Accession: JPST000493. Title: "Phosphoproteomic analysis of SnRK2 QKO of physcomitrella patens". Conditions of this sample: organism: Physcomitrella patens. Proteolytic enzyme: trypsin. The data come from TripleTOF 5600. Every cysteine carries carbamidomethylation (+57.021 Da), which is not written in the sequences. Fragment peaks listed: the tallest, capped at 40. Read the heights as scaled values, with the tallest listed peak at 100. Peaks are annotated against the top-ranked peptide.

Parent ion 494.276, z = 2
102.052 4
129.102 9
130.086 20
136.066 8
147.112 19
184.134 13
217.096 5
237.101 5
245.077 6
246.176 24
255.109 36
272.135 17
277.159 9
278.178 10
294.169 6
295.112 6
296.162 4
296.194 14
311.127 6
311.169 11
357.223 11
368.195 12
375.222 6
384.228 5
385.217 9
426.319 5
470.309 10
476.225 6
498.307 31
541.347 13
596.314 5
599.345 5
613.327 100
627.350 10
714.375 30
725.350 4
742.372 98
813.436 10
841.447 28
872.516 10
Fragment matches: y1-H2O (129.102) | y1-NH3 (130.086) | y1 (147.112) | DE internal (245.077) | y2 (246.176) | b2-NH3 (255.109) | b2 (272.135) | a3 (357.223) | b3-NH3 (368.195) | y3 (375.222) | b3 (385.217) | a4 (470.309) | b4 (498.307) | b5 (613.327) | a6 (714.375) | b6-NH3 (725.350) | b6 (742.372) | b7 (841.447) | y7 (872.516)
Interpretation: DRILDEVK - very high, 99%
PTMs: none | Explained intensity: 75% | Cleavages seen: 7 of 7 | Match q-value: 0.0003 | Precursor neutral mass: 986.537 Da | Stretches of unproven order: none